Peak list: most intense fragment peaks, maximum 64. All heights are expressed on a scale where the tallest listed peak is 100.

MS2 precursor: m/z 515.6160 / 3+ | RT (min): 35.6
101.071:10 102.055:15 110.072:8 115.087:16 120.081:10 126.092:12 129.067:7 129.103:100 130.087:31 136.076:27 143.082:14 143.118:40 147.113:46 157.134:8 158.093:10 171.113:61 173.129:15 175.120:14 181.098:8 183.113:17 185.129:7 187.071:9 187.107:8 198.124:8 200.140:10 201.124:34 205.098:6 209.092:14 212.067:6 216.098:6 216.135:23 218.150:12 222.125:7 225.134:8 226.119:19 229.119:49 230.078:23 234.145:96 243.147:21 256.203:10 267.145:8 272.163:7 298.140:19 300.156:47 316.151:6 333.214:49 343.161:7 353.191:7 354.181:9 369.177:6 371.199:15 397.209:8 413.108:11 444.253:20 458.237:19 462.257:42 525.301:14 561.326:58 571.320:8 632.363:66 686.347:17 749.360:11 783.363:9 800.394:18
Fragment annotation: 101.071 = Imm-Q; 102.055 = Imm-E; 129.103 = y1-H2O; 130.087 = y1-NH3; 143.118 = internal-AV-CO; 147.113 = y1; 157.134 = internal-LA-CO; 171.113 = internal-AV; 173.129 = internal-SI-CO; 183.113 = internal-SI-H2O; 185.129 = internal-LA; 187.107 = internal-VS; 201.124 = internal-SI; 216.098 = internal-QS; 216.135 = y2-H2O; 225.134 = b2-H2O; 226.119 = b2-NH3; 229.119 = internal-ID; 230.078 = internal-DN; 234.145 = y2; 243.147 = b2; 272.163 = y5-H2O 2+; 298.140 = internal-SID-H2O; 300.156 = internal-AVE; 316.151 = internal-SID; 333.214 = y3; 343.161 = internal-IDN; 353.191 = b3-H2O; 354.181 = b3-NH3; 458.237 = b4; 462.257 = y4; 561.326 = y5; 571.320 = b5; 632.363 = y6; 686.347 = b6; 783.363 = b7-NH3; 800.394 = b7
Peptide call: NKQSIDNLAVEVSK, confident, 99%
Modifications: none | Molecular formula: C65H113N19O24 | Theoretical neutral mass: 1543.8206 Da | Error: +3.6 ppm | Neutral mass: 1543.826 Da | Residues the ladder does not order: N1-K2, Q3-S4

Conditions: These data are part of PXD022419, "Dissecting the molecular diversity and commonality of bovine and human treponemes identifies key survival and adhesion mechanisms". Experimental condition: material: cell pellet. Enzyme: trypsin. Mass spectrometer: Q Exactive.